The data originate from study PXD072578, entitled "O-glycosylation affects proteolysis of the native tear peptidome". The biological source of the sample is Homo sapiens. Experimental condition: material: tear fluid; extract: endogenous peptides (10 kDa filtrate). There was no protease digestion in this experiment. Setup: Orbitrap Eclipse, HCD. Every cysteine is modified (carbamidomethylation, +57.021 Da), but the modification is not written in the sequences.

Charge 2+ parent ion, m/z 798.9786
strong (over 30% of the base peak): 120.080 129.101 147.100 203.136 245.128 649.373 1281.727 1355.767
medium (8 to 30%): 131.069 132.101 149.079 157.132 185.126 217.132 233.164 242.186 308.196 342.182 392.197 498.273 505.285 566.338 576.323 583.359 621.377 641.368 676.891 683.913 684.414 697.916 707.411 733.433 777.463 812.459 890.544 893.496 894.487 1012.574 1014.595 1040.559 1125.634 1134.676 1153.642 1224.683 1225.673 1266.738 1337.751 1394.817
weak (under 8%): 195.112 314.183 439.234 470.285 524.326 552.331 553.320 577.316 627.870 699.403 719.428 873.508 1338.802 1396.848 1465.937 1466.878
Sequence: LKPPFPPIPFFLAI, 99%
Mods: none; Monoisotopic mass: 1595.9480 Da; Bond coverage: 8 of 13; Measured neutral mass: 1595.943 Da; Order not fixed by the main ion series: L1-K2, P3-F5, P9-F10
Fragment matches:
F immonium 120.080
y1 132.101
y2-H2O 185.126
y2 203.136
b2 242.186
int PPI 308.196
int PPF 342.182
int PFF 392.197
int PPFP 439.234
b5-NH3 566.338
b5 583.359
b11(2+) 641.368
b12(2+) 697.916
y6 707.411
b13(2+) 733.433
b7 777.463
b8-NH3 873.508
b8 890.544
y9 1014.595
b10 1134.676
b11 1281.727
y12 1355.767
b12 1394.817